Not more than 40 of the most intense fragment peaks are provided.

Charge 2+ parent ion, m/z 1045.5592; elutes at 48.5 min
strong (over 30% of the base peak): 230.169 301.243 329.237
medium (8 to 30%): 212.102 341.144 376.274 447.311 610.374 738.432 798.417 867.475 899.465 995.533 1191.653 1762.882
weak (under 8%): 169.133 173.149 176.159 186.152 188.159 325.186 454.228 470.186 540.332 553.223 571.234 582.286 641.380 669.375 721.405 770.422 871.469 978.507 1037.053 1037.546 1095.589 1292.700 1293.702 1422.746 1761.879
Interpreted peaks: int. PN = 212.102, cleaved tag = 230.169, a1 = 301.243, int. PVQ = 325.186, b1 = 329.237, int. PNE = 341.144, y1 = 376.274, y2 = 447.311, int. PVQE = 454.228, int. PNEE = 470.186, b3 = 540.332, int. PNEET = 571.234, int. PVQEQ = 582.286, y3 = 610.374, a4 = 641.380, b4 = 669.375, y4-NH3 = 721.405, y4 = 738.432, a5 = 770.422, b5 = 798.417, y5 = 867.475, a6 = 871.469, b6 = 899.465, b7-H2O = 978.507, y6 = 995.533, prec-NH3^2 = 1037.053, prec-NH3^2 isotope = 1037.546, b8 = 1095.589, y8 = 1191.653, y9 = 1292.700, y9 isotope = 1293.702, y13 = 1761.879, y13 isotope = 1762.882
Best hit: (+229.16)-VPNEETPVQEQYAK(+229.16) (very strong)
Chemical formula: C87[13C]8H150N20[15N]2O30; Matched intensity: 95%; Bonds covered: 11 of 13; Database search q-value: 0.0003; Organism: Drosophila melanogaster; Neutral mass: 2089.104 Da

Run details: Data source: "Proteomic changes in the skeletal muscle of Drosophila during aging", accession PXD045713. The sample analysed here came from Drosophila melanogaster. Conditions of this sample: run type: fraction series; strain: w1118; material: thorax (skeletal muscle), male; mixed conditions: age 1 week and 8 weeks; fraction: 4. Protease for the digest: trypsin. Run on Orbitrap Fusion, fragmented with HCD.